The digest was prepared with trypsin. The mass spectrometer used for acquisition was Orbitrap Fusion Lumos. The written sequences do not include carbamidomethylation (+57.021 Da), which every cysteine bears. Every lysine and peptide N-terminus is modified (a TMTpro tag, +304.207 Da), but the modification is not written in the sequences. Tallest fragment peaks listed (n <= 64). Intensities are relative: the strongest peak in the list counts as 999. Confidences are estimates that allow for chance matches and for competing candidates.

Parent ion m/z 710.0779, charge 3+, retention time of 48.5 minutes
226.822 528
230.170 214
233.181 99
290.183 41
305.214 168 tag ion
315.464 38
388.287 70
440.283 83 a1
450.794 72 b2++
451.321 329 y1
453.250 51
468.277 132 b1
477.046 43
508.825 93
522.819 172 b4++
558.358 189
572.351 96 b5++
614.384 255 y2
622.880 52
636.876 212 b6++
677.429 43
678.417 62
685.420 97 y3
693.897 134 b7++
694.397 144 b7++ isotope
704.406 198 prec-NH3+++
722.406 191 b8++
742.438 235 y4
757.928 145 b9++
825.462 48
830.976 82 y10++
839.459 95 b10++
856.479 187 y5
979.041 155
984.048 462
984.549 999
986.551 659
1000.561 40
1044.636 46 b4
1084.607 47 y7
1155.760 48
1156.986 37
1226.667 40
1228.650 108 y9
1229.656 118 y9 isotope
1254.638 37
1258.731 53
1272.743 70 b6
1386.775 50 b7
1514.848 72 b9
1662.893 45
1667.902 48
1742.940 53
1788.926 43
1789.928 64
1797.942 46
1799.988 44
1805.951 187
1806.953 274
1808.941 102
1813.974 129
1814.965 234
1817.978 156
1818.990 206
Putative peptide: YKGSVENGAYK (very strong)
Formula: C78[13C]21H157N17[15N]6O27
Explained intensity: 38%
Bond coverage: 9 of 10
Measured neutral mass: 2127.212 Da
Peptide ends: one end was not made by the enzyme
Residues whose order the peaks leave open: G3-S4